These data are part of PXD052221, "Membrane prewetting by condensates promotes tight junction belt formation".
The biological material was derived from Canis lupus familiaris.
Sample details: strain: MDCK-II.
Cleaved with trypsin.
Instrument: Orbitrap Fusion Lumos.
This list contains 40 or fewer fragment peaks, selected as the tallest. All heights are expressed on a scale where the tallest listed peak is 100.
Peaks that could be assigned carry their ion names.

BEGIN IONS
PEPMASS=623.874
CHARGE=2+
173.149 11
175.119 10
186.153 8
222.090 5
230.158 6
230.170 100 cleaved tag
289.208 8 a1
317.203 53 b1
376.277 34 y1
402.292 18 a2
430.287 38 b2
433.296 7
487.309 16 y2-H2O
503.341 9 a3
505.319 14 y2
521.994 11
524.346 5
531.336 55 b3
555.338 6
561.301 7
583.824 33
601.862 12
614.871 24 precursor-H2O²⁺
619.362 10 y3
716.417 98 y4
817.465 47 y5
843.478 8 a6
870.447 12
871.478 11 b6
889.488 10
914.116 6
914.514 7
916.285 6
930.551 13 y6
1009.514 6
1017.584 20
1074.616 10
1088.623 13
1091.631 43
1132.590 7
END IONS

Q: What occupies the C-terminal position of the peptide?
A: That is lysine (K).

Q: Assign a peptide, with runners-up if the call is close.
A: (tmt)-SITPNEK(tmt), 0.99

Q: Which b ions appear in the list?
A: b1, b2, b3 and b6.